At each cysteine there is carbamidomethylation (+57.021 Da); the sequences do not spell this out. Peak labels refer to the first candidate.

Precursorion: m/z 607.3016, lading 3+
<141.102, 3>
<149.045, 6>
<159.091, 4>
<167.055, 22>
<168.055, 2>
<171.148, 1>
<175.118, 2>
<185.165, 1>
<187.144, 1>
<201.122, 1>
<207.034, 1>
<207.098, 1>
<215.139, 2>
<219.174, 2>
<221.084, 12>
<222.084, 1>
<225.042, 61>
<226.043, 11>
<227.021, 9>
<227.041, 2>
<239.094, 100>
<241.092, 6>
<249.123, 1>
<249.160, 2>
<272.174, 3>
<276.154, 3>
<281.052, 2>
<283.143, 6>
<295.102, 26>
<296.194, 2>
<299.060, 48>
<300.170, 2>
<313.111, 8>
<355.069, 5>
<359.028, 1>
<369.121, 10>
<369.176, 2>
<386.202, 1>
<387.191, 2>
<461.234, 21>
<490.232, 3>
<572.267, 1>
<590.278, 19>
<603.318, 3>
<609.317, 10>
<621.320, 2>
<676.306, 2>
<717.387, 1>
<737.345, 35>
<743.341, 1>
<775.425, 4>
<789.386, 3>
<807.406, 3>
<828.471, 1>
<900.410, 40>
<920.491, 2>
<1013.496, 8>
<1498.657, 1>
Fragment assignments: 276.154 -> y2 +EK, 461.234 -> y4 +GQ, 590.278 -> y5 +E, 737.345 -> y6 +F, 369.176 -> y6^2+, 900.410 -> y7 +Y, 1013.496 -> y8 +L, 300.170 -> b2 +LW, 807.406 -> b7, 920.491 -> b8 +L, 386.202 -> y3-H2O, 387.191 -> y3-NH3, 572.267 -> y5-H2O, 676.306 -> b6-H2O, 789.386 -> b7-H2O, 272.174 -> a2, 159.091 -> Imm-W
Assignment: LWSGYSLLYFEGQEK (confidence 99%)
PTMs: none; Bonds covered: 7 of 14; Measured neutral mass: 1818.883 Da; Residues whose order the peaks leave open: L1-W2, S3-L7, G12-Q13, E14-K15

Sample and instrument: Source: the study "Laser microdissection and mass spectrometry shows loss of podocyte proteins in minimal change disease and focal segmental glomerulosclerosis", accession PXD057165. Sample species: Homo sapiens. Observational proteomic study comparing podocyte proteins in laser-microdissected glomeruli from kidney biopsies of adults with minimal change disease and primary focal segmental glomerulosclerosis against membranous nephropathy (proteinuric control) and time-zero kidney transplant biopsies (nonproteinuric control). Each case was processed and analysed separately by label-free LC-MS/MS. Experimental condition: material: kidney glomeruli (laser-microdissected, FFPE biopsy); clinical group: control (time zero kidney transplant). The enzyme used for digestion was trypsin. Data acquired on Q Exactive.